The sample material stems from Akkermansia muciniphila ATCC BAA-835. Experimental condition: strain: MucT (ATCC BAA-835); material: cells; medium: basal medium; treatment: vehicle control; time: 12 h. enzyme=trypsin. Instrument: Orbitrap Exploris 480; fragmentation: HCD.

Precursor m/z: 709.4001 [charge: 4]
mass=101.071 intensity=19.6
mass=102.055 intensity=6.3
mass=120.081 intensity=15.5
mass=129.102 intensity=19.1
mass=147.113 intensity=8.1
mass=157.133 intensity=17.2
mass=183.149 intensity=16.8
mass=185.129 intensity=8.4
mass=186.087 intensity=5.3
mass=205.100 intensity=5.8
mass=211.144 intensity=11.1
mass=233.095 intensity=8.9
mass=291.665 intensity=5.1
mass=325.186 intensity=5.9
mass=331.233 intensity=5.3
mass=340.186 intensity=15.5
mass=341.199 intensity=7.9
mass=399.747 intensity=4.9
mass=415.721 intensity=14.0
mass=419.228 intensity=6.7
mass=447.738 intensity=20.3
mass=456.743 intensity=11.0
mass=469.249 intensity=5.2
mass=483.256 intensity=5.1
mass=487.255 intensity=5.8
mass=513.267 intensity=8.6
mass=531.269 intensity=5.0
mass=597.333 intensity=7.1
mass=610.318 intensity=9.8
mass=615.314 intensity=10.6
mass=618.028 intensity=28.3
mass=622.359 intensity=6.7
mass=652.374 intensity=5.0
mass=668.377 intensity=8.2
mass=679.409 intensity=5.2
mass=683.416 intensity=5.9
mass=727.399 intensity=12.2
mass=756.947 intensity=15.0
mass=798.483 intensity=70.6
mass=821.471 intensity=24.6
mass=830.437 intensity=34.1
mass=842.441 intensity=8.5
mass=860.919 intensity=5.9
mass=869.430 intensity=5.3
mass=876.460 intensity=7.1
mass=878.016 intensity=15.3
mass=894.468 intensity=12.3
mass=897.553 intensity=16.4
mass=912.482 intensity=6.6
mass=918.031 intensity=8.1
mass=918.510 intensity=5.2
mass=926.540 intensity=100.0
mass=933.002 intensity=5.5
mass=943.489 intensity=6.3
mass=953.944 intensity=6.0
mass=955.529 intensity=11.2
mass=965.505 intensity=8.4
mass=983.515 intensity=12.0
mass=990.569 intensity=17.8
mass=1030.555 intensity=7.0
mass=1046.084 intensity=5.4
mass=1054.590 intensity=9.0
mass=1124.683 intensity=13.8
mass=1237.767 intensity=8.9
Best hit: ESVKSPVQGAPLEFQLNLVPVRDALK
Reliability: 99%
Competing matches: nothing close
Explained intensity: 80%
Protein match: Uncharacterized protein (Amuc_0513, B2UNY1)
Measured neutral mass: 2833.571 Da
Peaks accounted for:
m/z 101.071: imm Q
m/z 102.055: a1
m/z 120.081: imm F
m/z 129.102: y1-H2O
m/z 147.113: y1
m/z 157.133: int AL-CO
m/z 183.149: int PL-CO
m/z 185.129: int AL
m/z 186.087: int QG
m/z 211.144: int PL
m/z 325.186: int PVQ
m/z 331.233: y3
m/z 340.186: int PLE
m/z 399.747: y7++
m/z 419.228: b8-H2O++
m/z 447.738: b9-H2O++
m/z 456.743: b9++
m/z 483.256: b10-H2O++
m/z 487.255: int PLEF
m/z 513.267: b5-H2O
m/z 597.333: b12++
m/z 610.318: b6-H2O
m/z 615.314: int PLEFQ
m/z 618.028: y16+++
m/z 652.374: int PVRDAL
m/z 683.416: y12++
m/z 727.399: b7
m/z 756.947: y13++
m/z 798.483: y7
m/z 821.471: y14++
m/z 878.016: y15++
m/z 894.468: b9-H2O
m/z 897.553: y8
m/z 912.482: b9
m/z 918.031: y16-NH3++
m/z 926.540: y16++
m/z 955.529: a10
m/z 965.505: b10-H2O
m/z 983.515: b10
m/z 990.569: y18++
m/z 1046.084: y19-NH3++
m/z 1054.590: y19++
m/z 1124.683: y10
m/z 1237.767: y11